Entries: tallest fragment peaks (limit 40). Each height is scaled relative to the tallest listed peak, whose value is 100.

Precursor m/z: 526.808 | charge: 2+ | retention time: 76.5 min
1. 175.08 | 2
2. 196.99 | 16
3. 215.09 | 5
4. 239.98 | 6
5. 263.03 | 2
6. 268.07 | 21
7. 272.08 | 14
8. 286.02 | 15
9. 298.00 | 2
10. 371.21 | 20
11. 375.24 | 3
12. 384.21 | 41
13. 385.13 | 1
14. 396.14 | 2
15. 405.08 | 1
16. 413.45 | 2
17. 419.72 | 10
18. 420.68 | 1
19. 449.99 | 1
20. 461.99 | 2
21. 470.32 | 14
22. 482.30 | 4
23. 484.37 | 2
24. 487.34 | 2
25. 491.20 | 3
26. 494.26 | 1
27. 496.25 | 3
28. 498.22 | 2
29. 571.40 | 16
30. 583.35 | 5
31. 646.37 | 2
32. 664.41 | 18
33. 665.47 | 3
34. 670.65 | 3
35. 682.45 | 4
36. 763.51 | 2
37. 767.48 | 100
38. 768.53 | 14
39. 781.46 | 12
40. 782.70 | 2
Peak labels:
175.08  y1+ +R
272.08  y2+ +P
371.21  y3+ +V
470.32  y4+ +V
571.40  y5+ +T
767.48  y7+ +PV
384.21  y7++
419.72  y8++ +A
215.09  b2+ +(ac)-AT
286.02  b3+ +A
482.30  b5+ +PV
583.35  b6+ +T
682.45  b7+ +V
781.46  b8+ +V
375.24  y7-H2O++
196.99  b2-H2O+
268.07  b3-H2O+
664.41  b7-H2O+
763.51  b8-H2O+
665.47  b7-H2O+ iso1
768.53  y7+ iso1
Call: (ac)-ATAPVTVVPR
Confidence: very high, 99%
Close rivals: none in contention
Theoretical neutral mass: 1051.6026 Da
Observed mass: 1051.601 Da

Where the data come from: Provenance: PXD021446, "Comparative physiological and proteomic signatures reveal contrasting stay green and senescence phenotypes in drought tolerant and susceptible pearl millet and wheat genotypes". The study covers Triticum aestivum and [Pennisetum] glaucum subsp. monodii. Conditions of this sample: extract: total protein, SDS-PAGE pre-fractionated, in-gel tryptic digest. Protein digestion was performed with trypsin. Spectra from LTQ Orbitrap Elite, fragmentation method CID. The fragment scans are low resolution (about ±0.5 m/z).